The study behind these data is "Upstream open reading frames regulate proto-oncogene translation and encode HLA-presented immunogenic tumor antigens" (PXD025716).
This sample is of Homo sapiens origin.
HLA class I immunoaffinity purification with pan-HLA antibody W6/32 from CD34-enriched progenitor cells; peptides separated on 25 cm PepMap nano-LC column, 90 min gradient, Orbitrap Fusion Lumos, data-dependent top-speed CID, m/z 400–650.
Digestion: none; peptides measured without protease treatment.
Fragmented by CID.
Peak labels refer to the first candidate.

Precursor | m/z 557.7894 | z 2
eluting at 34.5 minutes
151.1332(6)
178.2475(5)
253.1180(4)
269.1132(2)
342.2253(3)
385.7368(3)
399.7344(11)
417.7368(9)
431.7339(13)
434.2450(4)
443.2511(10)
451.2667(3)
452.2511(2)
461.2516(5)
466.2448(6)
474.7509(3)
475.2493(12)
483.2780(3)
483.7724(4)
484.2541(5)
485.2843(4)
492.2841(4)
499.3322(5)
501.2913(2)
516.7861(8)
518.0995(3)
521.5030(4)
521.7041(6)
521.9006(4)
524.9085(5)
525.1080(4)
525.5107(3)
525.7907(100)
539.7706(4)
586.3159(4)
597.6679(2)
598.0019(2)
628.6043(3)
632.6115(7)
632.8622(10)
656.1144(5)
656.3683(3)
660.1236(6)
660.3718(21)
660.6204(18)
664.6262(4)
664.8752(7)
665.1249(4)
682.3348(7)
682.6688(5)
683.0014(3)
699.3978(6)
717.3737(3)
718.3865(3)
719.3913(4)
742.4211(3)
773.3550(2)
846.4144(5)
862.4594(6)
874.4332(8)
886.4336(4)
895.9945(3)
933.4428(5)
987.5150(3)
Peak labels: 253.1180 -> y2 +SF; 773.3550 -> y6; 342.2253 -> b3 +GRK; 586.3159 -> b5 +PM[Oxidation]; 699.3978 -> b6 +L; 862.4594 -> b7 +Y; 431.7339 -> b7++; 475.2493 -> b8++ +S; 466.2448 -> b8-H2O++; 525.7907 -> prec-CH4SO++
Suggested sequence: GRKPM[Oxidation]LYSF, probable
Calculated monoisotopic mass: 1113.5641 Da; Precursor error: +0.1 ppm; Cleavages seen: 5 of 8; Observed mass: 1113.564 Da; Residues whose order the peaks leave open: G1-K3, P4-M5